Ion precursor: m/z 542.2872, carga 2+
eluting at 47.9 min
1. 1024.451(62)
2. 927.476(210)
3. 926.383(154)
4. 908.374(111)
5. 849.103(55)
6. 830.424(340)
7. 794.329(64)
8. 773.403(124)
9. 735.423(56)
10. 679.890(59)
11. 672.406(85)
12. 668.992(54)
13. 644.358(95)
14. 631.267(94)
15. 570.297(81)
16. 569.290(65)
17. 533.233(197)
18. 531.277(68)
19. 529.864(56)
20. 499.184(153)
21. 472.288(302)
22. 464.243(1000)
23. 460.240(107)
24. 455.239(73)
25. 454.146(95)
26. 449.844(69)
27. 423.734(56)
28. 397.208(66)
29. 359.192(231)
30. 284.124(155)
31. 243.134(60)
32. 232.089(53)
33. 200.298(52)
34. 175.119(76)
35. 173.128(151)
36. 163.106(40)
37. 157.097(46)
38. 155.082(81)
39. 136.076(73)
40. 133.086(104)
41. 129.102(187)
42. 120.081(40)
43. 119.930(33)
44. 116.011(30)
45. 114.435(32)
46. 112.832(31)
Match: GVPGELATPDK
Estimated confidence: very strong
Modifications: none
Precursor mass error: -0.9 ppm
Bond coverage: 7 of 10
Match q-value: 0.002
Measured neutral mass: 1082.560 Da
Order not shown by the fragments: G1-V2, P9-K11
Identified fragments:
- a2+, 129.102
- int PG, 155.082
- b2+, 157.097
- int EL, 243.134
- int PGE, 284.124
- y3+, 359.192
- int PGEL, 397.208
- y9-H2O++, 455.239
- y4+, 460.240
- y9++, 464.243
- y5+, 531.277
- int PGELAT, 569.290
- y6+, 644.358
- y7+, 773.403
- y8+, 830.424
- y9+, 927.476

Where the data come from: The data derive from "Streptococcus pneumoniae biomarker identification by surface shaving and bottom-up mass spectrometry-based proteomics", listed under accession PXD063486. Species sampled: Streptococcus pneumoniae. Experimental condition: strain: CCUG 17113; material: intact cells (surface-shaved peptides); medium: Columbia agar with 5% horse blood; time: 18 h (stationary phase); extract: trypsin surface shaving; method: Orbitrap Fusion Lumos, DDA. The digestion used trypsin.